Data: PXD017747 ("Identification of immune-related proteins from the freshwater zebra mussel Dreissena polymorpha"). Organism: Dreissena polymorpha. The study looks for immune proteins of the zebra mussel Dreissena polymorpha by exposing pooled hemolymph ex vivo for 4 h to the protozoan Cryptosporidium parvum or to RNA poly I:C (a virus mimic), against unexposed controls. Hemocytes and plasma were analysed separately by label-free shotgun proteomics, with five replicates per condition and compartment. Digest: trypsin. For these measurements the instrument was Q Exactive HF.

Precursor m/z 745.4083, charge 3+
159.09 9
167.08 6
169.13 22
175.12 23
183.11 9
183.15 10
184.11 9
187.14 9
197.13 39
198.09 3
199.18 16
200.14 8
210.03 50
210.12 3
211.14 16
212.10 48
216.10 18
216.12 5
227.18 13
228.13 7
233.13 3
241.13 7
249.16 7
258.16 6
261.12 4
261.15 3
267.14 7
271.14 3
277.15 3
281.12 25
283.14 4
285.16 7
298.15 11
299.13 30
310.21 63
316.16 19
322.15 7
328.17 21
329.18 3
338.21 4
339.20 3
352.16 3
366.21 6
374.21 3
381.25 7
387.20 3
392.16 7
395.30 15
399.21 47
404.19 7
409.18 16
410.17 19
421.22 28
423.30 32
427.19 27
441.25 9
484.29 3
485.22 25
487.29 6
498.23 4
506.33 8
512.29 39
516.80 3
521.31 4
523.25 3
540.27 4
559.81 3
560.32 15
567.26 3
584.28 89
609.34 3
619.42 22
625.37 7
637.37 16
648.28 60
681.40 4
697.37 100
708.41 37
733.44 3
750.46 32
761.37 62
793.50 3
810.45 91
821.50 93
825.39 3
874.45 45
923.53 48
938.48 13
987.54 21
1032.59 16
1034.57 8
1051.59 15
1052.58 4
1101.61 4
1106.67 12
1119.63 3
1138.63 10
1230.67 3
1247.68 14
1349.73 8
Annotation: y1 at 175.12, y2 at 322.15, y3 at 485.22, y4 at 648.28, y5 at 761.37, y6 at 874.45, y7 at 987.54, b2 at 211.14, b3 at 310.21, b4 at 423.30, b6 at 619.42, b7 at 750.46, b8 at 821.50, b10 at 1032.59, b11 at 1119.63, b12 at 1247.68, y2-CH4SO at 258.16, y3-CH4SO at 421.22, y4-CH4SO at 584.28, y5-CH4SO at 697.37, y6-CH4SO at 810.45, y7-CH4SO at 923.53, y8-CH4SO at 1051.59, y9-CH4SO at 1138.63, y11-CH4SO at 1349.73, b11-H2O at 1101.61, a2 at 183.15, a4 at 395.30, a8 at 793.50, internal PNS-H2O at 281.12, internal APN at 283.14, internal PNS at 299.13, internal PVM at 328.17, internal SQL at 329.18, internal PVMA at 399.21, internal PNSQ at 427.19, internal LPVM at 441.25, internal PVLPV at 506.33, internal PVLPVM at 637.37
Peptide call: IPVLPVMAPNSQLLLYYM(+15.99)R
Conf.: 99%
Calculated mass: 2233.2003 Da; Mass error: +1.2 ppm; Protein: Alpha-2-macroglobulin (DPMN_107739, A0A9D4K7I7); Residues the ladder does not order: I1-P2, P5-V6, P9-N10